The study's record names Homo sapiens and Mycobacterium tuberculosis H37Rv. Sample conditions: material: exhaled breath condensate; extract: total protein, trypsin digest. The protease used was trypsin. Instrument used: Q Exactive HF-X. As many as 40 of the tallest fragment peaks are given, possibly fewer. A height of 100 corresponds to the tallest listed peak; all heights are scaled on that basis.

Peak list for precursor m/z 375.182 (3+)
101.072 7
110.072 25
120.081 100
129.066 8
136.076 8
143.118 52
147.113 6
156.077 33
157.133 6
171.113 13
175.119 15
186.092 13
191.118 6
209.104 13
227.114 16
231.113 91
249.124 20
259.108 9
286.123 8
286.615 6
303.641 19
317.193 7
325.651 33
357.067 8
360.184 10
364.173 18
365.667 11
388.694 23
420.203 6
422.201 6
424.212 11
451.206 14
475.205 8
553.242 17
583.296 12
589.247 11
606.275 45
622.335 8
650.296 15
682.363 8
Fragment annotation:
  156.08 y1 +H
  227.11 y2 +A
  364.17 y3 +H
  606.28 y5 +NQ
  303.64 y5²⁺
  360.18 y6²⁺ +L
  388.69 y7²⁺ +G
  424.21 y8²⁺ +A
  209.10 y2-H2O
  475.21 y4-NH3
  589.25 y5-NH3
  259.11 b2-H2O
  249.12 a2
  129.07 internal AG
  143.12 internal GL-CO
  171.11 internal GL
  451.21 internal NQHA
  101.07 immonium Q
  110.07 immonium H
  120.08 immonium F
Likeliest peptide: EFAGLNQHAH
Confidence: 99%
Not ruled out: n/a
PTMs: none
Chemical formula: C49H70N16O15
Monoisotopic mass: 1122.5207 Da
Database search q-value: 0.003
Organism: Mycobacterium tuberculosis
Cleavage: one end was not made by the enzyme
Residues whose order the peaks leave open: E1-F2, N6-Q7